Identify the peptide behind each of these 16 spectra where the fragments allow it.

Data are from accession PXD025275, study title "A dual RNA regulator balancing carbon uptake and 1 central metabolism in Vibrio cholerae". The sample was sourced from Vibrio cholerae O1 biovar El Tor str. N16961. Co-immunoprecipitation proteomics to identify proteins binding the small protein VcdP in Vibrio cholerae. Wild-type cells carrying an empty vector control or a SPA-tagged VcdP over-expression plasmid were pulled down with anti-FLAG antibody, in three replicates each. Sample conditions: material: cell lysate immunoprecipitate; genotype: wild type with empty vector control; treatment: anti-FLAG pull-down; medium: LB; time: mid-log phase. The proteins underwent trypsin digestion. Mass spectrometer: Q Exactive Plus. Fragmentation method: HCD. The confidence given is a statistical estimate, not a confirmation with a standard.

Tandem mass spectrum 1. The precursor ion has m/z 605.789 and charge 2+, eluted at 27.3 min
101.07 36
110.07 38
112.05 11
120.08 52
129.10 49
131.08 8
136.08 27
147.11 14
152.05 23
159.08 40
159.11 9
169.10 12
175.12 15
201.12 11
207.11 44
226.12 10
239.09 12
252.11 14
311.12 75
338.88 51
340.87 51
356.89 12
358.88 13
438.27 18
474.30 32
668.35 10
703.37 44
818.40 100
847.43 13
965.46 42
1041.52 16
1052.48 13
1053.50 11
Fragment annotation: y1 +R (175.12), y4 +TVV (474.30), y6 +ND (703.37), y7 +D (818.40), y8 +F (965.46), y9 +S (1052.48), b2 +TG (159.08), a2 (131.08), imm F (120.08)
Peptide: TGSFDNDTVVR (99%)

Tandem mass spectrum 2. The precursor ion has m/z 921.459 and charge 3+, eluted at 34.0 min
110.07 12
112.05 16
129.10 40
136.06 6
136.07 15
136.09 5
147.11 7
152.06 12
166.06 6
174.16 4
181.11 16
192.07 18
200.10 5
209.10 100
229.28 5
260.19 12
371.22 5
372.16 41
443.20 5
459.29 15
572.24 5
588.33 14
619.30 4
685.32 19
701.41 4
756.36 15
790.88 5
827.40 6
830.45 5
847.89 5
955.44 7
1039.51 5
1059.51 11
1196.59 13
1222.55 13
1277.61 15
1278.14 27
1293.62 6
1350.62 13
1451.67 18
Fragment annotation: y1 +K (147.11), y2 +L (260.19), y4 +AQ (459.29), y5 +E (588.33), y6 +I (701.41), y7 +E (830.45), y9 +ND (1059.51), y11 +AY (1293.62), y12 +G (1350.62), y13 +T (1451.67), y15++ +DK (847.89), y19++ (1039.51), y23++ (1277.61), b2 +AH (209.10), b3 +Y (372.16), b4 +A (443.20), b5 +E (572.24), b6 +L (685.32), b7 +A (756.36), b8 +A (827.40), b9 +Q (955.44), y1-H2O (129.10), y3-NH3 (371.22), a2 (181.11), int(AQ) (200.10), imm H (110.07), imm Y (136.07)
Peptide: AHYAELAAQIDKTGAYNDEIEAQLK (99%)

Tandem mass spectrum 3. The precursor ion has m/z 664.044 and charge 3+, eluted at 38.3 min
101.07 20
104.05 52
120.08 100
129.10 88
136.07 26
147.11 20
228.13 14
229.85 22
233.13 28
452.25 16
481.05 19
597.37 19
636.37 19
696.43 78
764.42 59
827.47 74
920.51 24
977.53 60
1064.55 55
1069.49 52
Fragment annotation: y1 +K (147.11), y4 +FGT (452.25), y6 +AI (636.37), y7 +Q (764.42), y9 +GV (920.51), y10 +G (977.53), y11 +S (1064.55), b7 (597.37), b8 +V (696.43), b9 +M (827.47), y1-H2O (129.10), int(VQ) (228.13), imm Q (101.07), imm M (104.05), imm F (120.08)
Peptide: KLGAAGVVMVSGGVQAIFGTK (99%)

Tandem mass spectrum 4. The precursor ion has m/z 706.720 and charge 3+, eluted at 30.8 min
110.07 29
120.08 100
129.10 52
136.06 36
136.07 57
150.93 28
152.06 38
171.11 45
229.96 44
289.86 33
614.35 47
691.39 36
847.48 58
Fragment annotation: y7 (691.39), y9 +GV (847.48), b2++ +KK (129.10), b5 +DEL (614.35)
Peptide: KKDELPSVM(ox)GGLGVAVVSTSK (60%); or anything else (40%)

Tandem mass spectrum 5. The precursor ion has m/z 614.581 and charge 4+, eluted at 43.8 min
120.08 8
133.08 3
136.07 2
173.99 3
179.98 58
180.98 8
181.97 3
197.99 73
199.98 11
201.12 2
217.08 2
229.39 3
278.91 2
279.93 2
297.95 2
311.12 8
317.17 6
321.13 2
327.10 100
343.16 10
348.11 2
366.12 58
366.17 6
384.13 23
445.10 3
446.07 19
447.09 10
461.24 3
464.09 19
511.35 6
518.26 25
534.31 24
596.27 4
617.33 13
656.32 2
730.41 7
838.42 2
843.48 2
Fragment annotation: y4 (461.24), y5 +G (518.26), y6 +V (617.33), y7 +L (730.41), b7 (656.32), b9-H2O (838.42)
Peptide: VALADADLSVNDITDVILVGGQTR (60%); or anything else (40%)

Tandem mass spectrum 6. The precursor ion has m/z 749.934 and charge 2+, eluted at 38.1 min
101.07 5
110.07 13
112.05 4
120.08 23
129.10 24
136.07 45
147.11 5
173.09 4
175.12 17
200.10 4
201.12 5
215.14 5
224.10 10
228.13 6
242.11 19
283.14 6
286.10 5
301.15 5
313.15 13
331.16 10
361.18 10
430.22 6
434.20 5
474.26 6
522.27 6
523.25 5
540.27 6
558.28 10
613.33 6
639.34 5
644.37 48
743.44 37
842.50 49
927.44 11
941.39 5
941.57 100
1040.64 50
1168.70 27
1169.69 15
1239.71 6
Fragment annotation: y1 +R (175.12), y3 +GE (361.18), y4 +I (474.26), y6 +GL (644.37), y7 +V (743.44), y8 +V (842.50), y9 +V (941.57), y10 +V (1040.64), y11 +Q (1168.70), b4 (331.16), b6 +QV (558.28), b3-H2O (242.11), b4-H2O (313.15), b6-H2O (540.27), b7-H2O (639.34), int(TA) (173.09), int(AQ) (200.10), int(QV) (228.13), int(TAQ-H2O) (283.14), int(TAQ) (301.15), imm Q (101.07)
Peptide: GTTAQVVVVGLIGER (99%)

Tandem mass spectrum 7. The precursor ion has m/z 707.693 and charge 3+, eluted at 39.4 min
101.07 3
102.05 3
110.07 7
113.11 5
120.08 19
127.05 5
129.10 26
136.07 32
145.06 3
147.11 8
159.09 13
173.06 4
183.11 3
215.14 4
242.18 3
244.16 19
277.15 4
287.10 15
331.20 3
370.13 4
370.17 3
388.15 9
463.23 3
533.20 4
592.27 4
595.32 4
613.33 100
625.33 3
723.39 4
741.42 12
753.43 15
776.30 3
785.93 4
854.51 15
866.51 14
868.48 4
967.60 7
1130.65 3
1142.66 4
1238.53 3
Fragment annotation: nothing assigned
Peptide: no confident match

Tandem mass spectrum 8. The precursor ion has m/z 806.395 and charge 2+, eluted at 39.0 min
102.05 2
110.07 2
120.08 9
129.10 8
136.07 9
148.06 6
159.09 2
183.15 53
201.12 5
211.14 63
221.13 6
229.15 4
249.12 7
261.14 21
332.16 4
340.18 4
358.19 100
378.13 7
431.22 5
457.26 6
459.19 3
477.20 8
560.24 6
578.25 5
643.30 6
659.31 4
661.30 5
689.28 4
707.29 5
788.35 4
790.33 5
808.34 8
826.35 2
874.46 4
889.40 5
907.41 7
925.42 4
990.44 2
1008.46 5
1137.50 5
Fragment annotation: nothing assigned
Peptide: not identified

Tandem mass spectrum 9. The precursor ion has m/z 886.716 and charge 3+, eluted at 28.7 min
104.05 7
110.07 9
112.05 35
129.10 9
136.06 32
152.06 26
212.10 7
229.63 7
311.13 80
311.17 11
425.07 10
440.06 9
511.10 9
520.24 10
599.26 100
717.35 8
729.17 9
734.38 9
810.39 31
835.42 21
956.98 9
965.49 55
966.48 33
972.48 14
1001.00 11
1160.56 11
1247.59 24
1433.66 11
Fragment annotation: nothing assigned
Peptide: unknown

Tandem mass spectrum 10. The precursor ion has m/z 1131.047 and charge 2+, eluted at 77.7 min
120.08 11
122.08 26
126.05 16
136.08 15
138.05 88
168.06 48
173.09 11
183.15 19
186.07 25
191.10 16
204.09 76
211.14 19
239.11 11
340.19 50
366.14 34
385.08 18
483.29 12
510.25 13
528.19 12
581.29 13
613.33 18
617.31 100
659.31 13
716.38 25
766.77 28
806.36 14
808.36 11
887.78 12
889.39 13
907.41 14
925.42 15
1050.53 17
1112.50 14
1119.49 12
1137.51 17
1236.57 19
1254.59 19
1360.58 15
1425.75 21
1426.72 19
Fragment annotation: nothing assigned
Peptide: not identified

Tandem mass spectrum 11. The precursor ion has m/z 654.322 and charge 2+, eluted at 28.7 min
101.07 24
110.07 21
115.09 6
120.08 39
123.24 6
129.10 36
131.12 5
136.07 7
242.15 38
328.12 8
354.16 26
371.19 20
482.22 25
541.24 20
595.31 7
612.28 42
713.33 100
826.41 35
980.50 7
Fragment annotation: nothing assigned
Peptide: no peptide assigned

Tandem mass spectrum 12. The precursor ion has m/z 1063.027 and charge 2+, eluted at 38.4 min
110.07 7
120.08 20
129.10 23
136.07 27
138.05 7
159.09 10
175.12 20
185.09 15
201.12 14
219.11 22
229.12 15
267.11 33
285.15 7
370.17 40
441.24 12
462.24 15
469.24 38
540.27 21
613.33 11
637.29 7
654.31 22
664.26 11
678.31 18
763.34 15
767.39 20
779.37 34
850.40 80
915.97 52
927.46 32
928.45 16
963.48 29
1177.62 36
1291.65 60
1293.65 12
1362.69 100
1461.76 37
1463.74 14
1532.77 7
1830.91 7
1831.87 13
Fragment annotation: y1 +R (175.12), y3 +TW (462.24), y5 +SE (678.31), y6 +T (779.37), y7 +A (850.40), y8 +I (963.48), y10 +IT (1177.62), y11 +N (1291.65), y12 +A (1362.69), y13 +V (1461.76), y14 +A (1532.77), y18 (1830.91), y18++ (915.97), b7 (664.26), b8 +V (763.34), a2 (267.11), int(PS) (185.09), int(VAN) (285.15), int(PSGGA) (370.17), int(PSGGAV) (469.24), imm Y (136.07), imm W (159.09)
Peptide: YMPSGGAVANITIATSETWR (99%)

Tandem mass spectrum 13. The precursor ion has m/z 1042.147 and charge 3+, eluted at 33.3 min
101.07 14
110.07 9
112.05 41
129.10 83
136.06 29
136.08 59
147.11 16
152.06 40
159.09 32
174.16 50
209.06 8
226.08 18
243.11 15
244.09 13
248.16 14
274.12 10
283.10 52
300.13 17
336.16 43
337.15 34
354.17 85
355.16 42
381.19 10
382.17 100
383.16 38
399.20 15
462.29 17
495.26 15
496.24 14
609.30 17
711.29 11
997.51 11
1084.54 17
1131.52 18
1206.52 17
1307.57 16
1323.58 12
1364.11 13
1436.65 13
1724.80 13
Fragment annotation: nothing assigned
Peptide: not identified

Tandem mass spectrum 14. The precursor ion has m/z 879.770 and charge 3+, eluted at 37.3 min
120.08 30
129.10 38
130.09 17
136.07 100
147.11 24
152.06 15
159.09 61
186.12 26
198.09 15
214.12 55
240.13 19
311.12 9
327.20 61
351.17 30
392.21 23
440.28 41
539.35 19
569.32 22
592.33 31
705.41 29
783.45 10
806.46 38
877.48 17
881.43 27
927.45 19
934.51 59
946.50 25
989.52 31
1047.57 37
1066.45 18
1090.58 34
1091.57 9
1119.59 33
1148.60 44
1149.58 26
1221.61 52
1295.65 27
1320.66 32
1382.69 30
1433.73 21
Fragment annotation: nothing assigned
Peptide: no reliable match

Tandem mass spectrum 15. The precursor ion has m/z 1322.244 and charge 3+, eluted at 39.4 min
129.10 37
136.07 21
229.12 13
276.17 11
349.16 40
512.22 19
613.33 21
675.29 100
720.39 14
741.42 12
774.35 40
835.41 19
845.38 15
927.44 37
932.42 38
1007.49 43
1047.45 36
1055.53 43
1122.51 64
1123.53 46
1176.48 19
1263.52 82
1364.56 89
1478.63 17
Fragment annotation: nothing assigned
Peptide: unidentified

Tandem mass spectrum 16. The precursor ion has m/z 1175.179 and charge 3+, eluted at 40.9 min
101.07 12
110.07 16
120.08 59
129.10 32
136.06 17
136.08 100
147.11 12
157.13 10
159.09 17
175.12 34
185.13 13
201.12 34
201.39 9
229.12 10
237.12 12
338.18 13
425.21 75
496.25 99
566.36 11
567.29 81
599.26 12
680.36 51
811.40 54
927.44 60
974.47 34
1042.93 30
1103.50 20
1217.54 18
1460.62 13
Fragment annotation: nothing assigned
Peptide: no confident match